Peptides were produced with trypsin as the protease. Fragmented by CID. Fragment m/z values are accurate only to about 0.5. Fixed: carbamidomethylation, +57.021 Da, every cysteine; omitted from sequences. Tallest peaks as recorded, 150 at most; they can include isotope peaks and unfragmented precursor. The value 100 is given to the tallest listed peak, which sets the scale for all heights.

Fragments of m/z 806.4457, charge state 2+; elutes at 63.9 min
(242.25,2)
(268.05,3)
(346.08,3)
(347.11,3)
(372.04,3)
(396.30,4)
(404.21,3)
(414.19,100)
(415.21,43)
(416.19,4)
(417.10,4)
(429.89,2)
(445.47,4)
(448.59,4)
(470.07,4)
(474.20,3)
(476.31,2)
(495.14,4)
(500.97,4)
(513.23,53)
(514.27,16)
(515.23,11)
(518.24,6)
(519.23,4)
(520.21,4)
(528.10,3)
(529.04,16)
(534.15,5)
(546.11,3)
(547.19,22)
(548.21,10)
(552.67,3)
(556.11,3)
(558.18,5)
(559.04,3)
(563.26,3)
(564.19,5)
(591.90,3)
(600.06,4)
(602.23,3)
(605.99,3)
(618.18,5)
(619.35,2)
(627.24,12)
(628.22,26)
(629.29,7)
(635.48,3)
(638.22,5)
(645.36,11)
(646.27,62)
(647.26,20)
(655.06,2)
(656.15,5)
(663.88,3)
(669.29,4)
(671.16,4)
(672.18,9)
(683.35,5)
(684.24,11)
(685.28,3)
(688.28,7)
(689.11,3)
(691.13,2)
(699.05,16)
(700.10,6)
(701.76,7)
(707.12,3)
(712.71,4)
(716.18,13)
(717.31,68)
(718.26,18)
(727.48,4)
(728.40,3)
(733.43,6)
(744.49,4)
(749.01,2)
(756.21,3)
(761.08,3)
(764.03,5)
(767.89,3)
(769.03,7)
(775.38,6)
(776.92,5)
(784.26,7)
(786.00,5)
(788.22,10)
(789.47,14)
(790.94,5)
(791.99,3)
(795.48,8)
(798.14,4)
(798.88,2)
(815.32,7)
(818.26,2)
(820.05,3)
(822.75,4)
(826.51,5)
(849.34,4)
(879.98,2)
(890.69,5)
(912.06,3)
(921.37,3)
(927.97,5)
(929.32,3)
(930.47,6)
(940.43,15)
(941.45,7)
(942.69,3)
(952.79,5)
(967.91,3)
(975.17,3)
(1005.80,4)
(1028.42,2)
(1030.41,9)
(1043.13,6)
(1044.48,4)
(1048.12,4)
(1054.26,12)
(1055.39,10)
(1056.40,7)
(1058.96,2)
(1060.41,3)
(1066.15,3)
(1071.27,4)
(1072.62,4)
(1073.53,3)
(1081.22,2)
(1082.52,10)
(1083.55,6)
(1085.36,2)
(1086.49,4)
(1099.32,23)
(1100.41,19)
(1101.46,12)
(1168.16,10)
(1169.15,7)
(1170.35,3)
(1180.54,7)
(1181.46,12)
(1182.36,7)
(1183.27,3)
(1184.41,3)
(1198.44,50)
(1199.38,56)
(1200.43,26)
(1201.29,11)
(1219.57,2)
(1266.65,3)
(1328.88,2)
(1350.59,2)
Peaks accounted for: 414.19 -> y4, 513.23 -> y5, 683.35 -> y7, 940.43 -> y9, 1266.65 -> y12, 346.08 -> b3, 558.18 -> b5, 672.18 -> b6, 929.32 -> b8, 1099.32 -> b10, 1198.44 -> b11, 784.26 -> b7-NH3, 1180.54 -> b11-H2O, 1181.46 -> b11-NH3, 417.10 -> a4, 514.27 -> y5 M+1, 941.45 -> y9 M+1, 1100.41 -> b10 M+1, 1182.36 -> b11-NH3 M+1
Likeliest peptide: MVDVLNEQGIVPGIK, 0.90
Elemental formula: C71H122N18O22S | Calculated monoisotopic mass: 1610.8702 Da | Matched intensity: 27% | Bond coverage: 6 of 14 | Observed mass: 1610.877 Da